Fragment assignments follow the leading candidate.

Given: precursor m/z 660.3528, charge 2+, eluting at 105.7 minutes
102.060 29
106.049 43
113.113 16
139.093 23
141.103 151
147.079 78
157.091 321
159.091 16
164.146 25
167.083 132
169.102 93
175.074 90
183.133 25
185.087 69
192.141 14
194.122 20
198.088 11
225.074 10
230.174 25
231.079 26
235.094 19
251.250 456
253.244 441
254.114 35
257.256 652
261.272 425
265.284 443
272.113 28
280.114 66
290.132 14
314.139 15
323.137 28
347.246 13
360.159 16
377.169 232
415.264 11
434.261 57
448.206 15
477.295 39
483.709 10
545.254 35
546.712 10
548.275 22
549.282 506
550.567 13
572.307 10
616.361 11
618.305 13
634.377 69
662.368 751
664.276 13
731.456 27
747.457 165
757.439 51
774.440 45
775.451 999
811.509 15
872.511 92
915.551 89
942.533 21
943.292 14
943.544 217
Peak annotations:
106.049 → y_1 +S
280.114 → y_3 +SS
377.169 → y_4 +P
448.206 → y_5 +A
545.254 → y_6 +P
434.261 → b_1 +[TMTpro]-E
549.282 → b_2 +D
662.368 → b_3 +L
775.451 → b_4 +L
872.511 → b_5 +P
943.544 → b_6 +A
175.074 → y_2-H2O
757.439 → b_4-H2O
634.377 → a_3
747.457 → a_4
915.551 → a_6
Possible peptides:
- [TMTpro]-EDLLPAPSSS (0.99)
Mods: a TMTpro tag on the N-terminus
Elemental formula: C51[13C]7H95N11[15N]2O21
Matched intensity: 47%
Bond coverage: 8 of 9
Protein: Beta-ureidopropionase (Upb1, G3HY21)
Species: Cricetulus griseus

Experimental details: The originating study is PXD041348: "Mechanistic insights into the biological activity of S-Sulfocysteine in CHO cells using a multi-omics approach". Sampled organism(s): Cricetulus griseus. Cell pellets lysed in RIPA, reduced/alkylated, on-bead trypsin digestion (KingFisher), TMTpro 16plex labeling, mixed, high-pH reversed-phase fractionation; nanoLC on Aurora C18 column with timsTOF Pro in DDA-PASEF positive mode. For digestion, trypsin was used. The instrument in this experiment was timsTOF Pro.